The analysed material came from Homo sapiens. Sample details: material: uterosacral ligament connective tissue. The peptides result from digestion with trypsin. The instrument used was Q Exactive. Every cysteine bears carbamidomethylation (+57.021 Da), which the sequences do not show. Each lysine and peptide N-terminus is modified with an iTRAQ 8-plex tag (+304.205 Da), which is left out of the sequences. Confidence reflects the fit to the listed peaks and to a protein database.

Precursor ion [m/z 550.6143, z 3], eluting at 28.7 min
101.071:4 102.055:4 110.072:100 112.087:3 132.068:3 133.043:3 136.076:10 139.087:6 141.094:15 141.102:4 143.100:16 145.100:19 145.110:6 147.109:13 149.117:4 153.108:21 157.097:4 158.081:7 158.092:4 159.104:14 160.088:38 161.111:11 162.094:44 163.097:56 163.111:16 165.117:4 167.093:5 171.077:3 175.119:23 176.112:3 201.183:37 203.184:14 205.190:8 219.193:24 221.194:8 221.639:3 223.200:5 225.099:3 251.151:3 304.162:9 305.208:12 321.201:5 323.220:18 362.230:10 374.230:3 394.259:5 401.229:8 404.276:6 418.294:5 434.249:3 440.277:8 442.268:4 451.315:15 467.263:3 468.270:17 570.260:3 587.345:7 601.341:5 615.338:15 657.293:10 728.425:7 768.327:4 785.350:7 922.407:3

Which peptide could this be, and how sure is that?
  YFLHQSHEER - 99%

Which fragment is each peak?
imm. H = 110.072, y(1) = 175.119, b(1) = 468.270, b(2) = 615.338, imm. Y = 136.076, y(5) = 657.293, y(2) = 304.162, a(1) = 440.277, b(3) = 728.425, y(6) = 785.350, a(2) = 587.345, imm. E = 102.055, imm. Q = 101.071, y(1)-NH3 = 158.092, y(6)-NH3 = 768.327, y(7) = 922.407, y(4) = 570.260, imm. R-NH3 = 112.087